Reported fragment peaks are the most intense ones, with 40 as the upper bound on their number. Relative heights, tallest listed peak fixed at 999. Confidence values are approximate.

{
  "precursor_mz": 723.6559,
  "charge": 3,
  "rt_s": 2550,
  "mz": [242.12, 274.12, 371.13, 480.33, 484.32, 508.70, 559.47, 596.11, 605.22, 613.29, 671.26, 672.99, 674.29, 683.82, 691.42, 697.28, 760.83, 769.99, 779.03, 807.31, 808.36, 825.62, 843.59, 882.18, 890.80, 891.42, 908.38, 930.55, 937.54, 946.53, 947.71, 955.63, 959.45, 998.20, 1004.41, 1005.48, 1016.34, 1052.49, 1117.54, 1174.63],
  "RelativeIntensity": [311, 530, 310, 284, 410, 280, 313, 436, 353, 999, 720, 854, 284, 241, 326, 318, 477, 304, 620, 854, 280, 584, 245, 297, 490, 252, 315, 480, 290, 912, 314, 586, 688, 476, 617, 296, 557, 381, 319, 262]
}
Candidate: LQELESC[Carbamidomethyl]SGLGSTSDDTDVR
Estimated confidence: firm, 99%
Close rivals: none close
Mods: carbamidomethylation on C7
Monoisotopic mass: 2167.9539 Da
Mass error: -3.7 ppm
Cleavages seen: 13 of 19
Order not shown by the fragments: L1-Q2, S6-G9, S14-D15, D16-T17
Ion assignments: b5 = 613.29, b13-H2O 2+ = 672.99, y7 = 807.31, y15 2+ = 779.03, b9 = 1004.41, y2 = 274.12, b17 2+ = 890.80, b19 2+ = 998.20, b4 = 484.32, y10 = 1052.49, y5 = 605.22, b10 = 1117.54, y8 = 908.38, b10 2+ = 559.47, b2 = 242.12, b3 = 371.13, b17-H2O 2+ = 882.18, b9 M+1 = 1005.48, y7 M+1 = 808.36, b11 = 1174.63, y16 2+ = 843.59

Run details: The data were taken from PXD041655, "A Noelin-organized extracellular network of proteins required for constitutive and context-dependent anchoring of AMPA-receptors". The study covers Mus musculus and Rattus norvegicus. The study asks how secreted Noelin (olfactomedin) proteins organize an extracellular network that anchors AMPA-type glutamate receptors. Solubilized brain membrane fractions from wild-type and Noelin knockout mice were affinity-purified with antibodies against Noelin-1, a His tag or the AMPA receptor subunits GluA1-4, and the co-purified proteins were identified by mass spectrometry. Sample details: method: Orbitrap Elite, nanoLC-MS/MS, CID top-10, positive; genotype: wild type; treatment: affinity purification with anti-GluA1-4 antibody mix. For digestion, trypsin was used. Fragmentation was done with CID. Fragment tolerance: 0.5 m/z.